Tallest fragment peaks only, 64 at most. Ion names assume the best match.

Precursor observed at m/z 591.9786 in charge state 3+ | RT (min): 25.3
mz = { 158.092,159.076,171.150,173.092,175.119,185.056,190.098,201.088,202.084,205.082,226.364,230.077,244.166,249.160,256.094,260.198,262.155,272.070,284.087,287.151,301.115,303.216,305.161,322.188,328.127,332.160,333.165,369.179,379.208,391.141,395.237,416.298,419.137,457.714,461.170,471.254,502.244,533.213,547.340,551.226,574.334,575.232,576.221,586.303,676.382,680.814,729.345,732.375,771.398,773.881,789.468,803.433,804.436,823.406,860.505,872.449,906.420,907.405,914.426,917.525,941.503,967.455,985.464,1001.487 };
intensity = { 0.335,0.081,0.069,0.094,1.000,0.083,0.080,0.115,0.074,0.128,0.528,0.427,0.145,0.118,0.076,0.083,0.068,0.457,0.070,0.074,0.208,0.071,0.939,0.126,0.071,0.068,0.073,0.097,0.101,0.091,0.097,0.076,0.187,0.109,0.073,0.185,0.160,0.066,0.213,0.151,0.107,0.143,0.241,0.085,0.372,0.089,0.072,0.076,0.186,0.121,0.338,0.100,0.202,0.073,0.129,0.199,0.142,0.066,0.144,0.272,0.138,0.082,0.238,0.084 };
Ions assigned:
- y1-NH3, 158.09
- y1, 175.12
- y2, 303.22
- y6^2+, 395.24
- y3, 416.30
- b8^2+, 457.71
- y4, 547.34
- p-NH3^3+, 586.30
- y5, 676.38
- b6, 729.35
- y13^2+, 773.88
- y6, 789.47
- y7, 860.51
- b8, 914.43
- y8, 917.53
- b9-H2O, 967.46
- b9, 985.46
Ranking:
  KVEEENQGALEMIKR (0.99)
Modified residues: none; Molecular formula: C74H128N22O26S; Precursor error: +2.8 ppm; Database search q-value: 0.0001; Protein match: Cytospin-B (SPECC1, Q5M775); Location: 497-511; Species: Homo sapiens; Measured neutral mass: 1772.914 Da; Stretches of unproven order: K1-V2, E3-N6
Probably co-isolated: DNALSASNETSSAEHLK (3+), giving b2 230.08, y2 260.20, b3 301.12, y7 771.40, y8 872.45, y9 1001.49

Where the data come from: The sample was prepared from Homo sapiens. Proteolysis: trypsin. Acquisition details: instrument Orbitrap Exploris 480, fragmentation HCD.